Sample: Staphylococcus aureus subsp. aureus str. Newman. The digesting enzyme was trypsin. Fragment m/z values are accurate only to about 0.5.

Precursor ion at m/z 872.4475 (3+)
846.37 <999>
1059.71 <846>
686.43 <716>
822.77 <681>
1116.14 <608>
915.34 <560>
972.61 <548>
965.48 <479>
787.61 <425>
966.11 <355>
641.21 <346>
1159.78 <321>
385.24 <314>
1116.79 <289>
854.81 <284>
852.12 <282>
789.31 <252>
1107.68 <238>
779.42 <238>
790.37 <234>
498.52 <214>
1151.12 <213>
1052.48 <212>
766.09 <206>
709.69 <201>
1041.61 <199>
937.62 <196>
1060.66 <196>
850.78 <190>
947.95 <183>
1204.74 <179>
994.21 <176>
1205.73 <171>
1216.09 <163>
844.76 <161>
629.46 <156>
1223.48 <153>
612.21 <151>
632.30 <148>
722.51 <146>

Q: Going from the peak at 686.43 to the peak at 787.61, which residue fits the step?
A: The interval measures 101.18 and matches threonine (T), residue mass 101.05.

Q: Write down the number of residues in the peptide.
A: 23 residues in total.

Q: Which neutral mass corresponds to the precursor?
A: Using (m/z − 1.00728) × 3, the mass is 2614.321 Da.

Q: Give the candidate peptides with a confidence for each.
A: K[+8.0142]C[+57.0215]QSLQAIDEVLYSGQTGMLSLR[+10.0083] [99%]

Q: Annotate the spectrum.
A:
385.24  y3
498.52  y4
629.46  y5
686.43  y6
787.61  y7
972.61  y9
612.21  y11²⁺
937.62  b8
641.21  b11²⁺
822.77  b14²⁺
965.48  b17²⁺
994.21  b18²⁺
1116.14  b20²⁺
1159.78  b21²⁺
1216.09  b22²⁺
1041.61  y10-H2O
915.34  b16²⁺ or y8
1052.48  b9 or y19²⁺
1059.71  y10 or b19²⁺